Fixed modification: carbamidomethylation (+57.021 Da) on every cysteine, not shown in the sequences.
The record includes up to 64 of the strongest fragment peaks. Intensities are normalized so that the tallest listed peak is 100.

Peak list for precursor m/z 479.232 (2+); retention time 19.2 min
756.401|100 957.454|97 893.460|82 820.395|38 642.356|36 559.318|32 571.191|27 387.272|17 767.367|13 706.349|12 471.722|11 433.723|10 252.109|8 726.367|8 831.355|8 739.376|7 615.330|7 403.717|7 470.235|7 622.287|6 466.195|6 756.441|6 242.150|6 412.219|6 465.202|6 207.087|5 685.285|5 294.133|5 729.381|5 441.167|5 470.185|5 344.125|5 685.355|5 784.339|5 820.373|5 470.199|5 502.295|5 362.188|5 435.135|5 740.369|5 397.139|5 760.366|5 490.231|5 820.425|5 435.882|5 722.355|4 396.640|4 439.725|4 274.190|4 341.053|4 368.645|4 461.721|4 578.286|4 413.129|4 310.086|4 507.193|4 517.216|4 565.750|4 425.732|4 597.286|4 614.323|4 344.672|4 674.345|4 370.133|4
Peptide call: HNM[Oxidation]GDIVR [99%]
Modifications: oxidation on M3
Elemental formula: C38H64N14O13S
Calculated mass: 956.4498 Da
Intensity explained: 53%
Cleavages seen: 6 of 7
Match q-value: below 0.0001
Source protein: Chaperone protein ClpB (clpB, Q9A9T4)
Position in protein: 767-774
Protein's organism: Caulobacter vibrioides
Neutral mass: 956.449 Da
Order not shown by the fragments: V7-R8
Fragment annotation:
756.401|100[y7-CH4SO+] 957.454|97[prec+] 893.460|82[?] 820.395|38[y7+] 642.356|36[y6-CH4SO+] 559.318|32[y5+] 571.191|27[b5+] 387.272|17[y3+] 767.367|13[?] 706.349|12[y6+] 471.722|11[?] 433.723|10[?] 252.109|8[b2+] 726.367|8[?] 831.355|8[?] 739.376|7[?] 615.330|7[?] 403.717|7[?] 470.235|7[prec-H2O++] 622.287|6[?] 466.195|6[?] 756.441|6[?] 242.150|6[?] 412.219|6[?] 465.202|6[?] 207.087|5[?] 685.285|5[?] 294.133|5[?] 729.381|5[?] 441.167|5[?] 470.185|5[?] 344.125|5[?] 685.355|5[?] 784.339|5[?] 820.373|5[?] 470.199|5[?] 502.295|5[y4+] 362.188|5[?] 435.135|5[?] 740.369|5[?] 397.139|5[?] 760.366|5[?] 490.231|5[?] 820.425|5[?] 435.882|5[?] 722.355|4[?] 396.640|4[?] 439.725|4[?] 274.190|4[y2+] 341.053|4[?] 368.645|4[?] 461.721|4[?] 578.286|4[?] 413.129|4[?] 310.086|4[?] 507.193|4[b5-CH4SO+] 517.216|4[?] 565.750|4[?] 425.732|4[?] 597.286|4[?] 614.323|4[?] 344.672|4[y6-H2O++] 674.345|4[?] 370.133|4[?]

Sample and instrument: Species: Caulobacter vibrioides NA1000. Sample details: strain: NA1000; material: whole cells. Digestion of the proteins employed trypsin. Instrument used: timsTOF Pro.